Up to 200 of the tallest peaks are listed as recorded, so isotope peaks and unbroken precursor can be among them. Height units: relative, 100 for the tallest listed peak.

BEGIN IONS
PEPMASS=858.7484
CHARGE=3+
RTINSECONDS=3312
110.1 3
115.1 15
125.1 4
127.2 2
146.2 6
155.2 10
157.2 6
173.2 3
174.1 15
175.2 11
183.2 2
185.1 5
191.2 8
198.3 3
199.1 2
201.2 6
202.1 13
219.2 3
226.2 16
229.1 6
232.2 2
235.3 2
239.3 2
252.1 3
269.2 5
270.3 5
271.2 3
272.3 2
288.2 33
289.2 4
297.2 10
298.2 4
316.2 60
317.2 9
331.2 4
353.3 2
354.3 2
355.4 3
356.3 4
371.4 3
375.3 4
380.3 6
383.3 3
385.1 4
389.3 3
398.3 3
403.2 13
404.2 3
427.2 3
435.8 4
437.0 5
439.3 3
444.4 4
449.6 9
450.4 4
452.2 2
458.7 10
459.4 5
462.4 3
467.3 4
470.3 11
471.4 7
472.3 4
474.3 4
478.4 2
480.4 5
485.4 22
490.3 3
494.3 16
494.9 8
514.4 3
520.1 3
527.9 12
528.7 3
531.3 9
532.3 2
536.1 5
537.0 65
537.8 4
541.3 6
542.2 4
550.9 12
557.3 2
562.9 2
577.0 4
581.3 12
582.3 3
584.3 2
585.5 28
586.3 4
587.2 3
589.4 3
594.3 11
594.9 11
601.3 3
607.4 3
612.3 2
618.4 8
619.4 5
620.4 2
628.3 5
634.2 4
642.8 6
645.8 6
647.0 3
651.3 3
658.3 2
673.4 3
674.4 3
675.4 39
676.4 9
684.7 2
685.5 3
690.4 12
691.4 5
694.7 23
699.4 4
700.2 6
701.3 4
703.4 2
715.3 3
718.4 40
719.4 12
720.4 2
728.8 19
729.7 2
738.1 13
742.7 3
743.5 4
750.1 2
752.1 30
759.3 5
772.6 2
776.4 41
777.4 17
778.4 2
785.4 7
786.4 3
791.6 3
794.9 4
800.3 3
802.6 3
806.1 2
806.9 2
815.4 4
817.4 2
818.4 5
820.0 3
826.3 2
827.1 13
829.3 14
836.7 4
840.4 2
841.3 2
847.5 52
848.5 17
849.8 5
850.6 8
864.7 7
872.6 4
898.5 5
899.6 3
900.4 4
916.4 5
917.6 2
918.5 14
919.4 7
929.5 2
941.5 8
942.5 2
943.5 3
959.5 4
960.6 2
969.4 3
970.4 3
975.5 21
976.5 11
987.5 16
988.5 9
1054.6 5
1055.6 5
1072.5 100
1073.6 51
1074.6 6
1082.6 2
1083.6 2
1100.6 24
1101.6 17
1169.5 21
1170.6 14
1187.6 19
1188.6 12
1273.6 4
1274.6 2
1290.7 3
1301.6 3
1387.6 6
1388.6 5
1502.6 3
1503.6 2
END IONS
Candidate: VETHNHPTAISPW(+31.99)PGAATGSGGEIR
Est. probability: 90%
Chemical formula: C110H168N34O38; Share of listed intensity explained: 53%; Backbone bonds with an ion: 21 of 24; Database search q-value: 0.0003; Neutral mass: 2573.223 Da; Residues the ladder does not order: V1-E2, T3-H4, G22-E23
Fragment matches:
H immonium 110.1
b2++ 115.1
y1 175.2
b2 229.1
y2 288.2
b8++ 458.7
b4 467.3
y4 474.3
b9++ 494.3
y5 531.3
y5 13C 532.3
y12++ 537.0
b10++ 550.9
b5 581.3
b5 13C 582.3
b11++ 594.3
y6 618.4
y7 675.4
y7 13C 676.4
a6 690.4
y14++ 694.7
b6 718.4
b6 13C 719.4
y15++ 738.1
b13++ 752.1
y8 776.4
y8 13C 777.4
b7 815.4
y9 847.5
y9 13C 848.5
b8 916.4
b8 13C 917.6
y10 918.5
y10 13C 919.4
y11 975.5
y11 13C 976.5
b9 987.5
b9 13C 988.5
y12 1072.5
y12 13C 1073.6
b10-H2O 1082.6
b10 1100.6
b10 13C 1101.6
b11-H2O 1169.5
b11 1187.6
b11 13C 1188.6
y13 1290.7
y14 1387.6
y14 13C 1388.6
b13 1502.6
b13 13C 1503.6

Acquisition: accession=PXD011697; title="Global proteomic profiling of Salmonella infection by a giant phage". Recorded for this sample: organism: Salmonella enterica serovar Typhimurium; material: cells; medium: M9CA medium with glucose. Protease used: trypsin. Acquisition instrument: Orbitrap Fusion Lumos. The fragment scans are low resolution (about ±0.5 m/z).